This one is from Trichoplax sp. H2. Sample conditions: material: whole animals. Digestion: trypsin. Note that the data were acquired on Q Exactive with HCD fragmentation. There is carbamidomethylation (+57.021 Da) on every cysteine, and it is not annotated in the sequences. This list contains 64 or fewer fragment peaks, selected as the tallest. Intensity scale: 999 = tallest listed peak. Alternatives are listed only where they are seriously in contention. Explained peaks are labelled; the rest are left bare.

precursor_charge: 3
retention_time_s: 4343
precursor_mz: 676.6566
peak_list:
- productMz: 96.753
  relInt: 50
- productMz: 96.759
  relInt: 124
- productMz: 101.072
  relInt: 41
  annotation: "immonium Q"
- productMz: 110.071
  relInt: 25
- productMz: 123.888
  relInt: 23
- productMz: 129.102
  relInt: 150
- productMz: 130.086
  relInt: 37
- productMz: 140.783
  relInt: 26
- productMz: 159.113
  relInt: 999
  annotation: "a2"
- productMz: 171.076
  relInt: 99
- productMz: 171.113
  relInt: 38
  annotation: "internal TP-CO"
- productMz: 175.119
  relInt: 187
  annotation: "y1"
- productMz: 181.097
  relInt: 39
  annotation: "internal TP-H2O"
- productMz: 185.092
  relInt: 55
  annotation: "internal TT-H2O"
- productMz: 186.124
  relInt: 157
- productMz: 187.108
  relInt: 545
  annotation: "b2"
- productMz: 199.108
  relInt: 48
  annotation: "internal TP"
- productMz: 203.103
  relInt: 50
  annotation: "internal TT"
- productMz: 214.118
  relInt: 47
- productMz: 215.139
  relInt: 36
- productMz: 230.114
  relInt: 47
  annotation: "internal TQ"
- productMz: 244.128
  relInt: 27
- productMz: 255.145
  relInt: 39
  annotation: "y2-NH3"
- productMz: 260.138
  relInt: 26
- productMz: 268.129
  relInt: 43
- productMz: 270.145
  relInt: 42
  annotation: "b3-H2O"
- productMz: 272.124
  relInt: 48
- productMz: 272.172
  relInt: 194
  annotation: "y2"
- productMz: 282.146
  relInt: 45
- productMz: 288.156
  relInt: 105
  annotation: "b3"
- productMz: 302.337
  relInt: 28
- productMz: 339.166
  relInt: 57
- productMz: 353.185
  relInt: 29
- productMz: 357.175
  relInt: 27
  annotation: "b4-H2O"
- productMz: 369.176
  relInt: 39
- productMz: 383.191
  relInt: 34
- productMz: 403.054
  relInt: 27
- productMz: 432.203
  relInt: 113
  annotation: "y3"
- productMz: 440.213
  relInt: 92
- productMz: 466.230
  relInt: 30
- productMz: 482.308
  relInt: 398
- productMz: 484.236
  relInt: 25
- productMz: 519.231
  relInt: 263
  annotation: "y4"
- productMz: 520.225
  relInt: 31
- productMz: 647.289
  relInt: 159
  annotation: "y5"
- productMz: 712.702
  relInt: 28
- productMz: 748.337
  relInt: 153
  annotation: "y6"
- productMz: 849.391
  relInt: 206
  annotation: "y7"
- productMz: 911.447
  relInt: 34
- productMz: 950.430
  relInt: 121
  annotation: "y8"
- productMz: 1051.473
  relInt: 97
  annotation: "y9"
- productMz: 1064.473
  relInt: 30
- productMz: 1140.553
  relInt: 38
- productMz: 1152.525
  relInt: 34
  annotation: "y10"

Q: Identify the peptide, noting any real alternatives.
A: SVTSTPTTTTTTTTQSCPR
Estimated confidence: 99%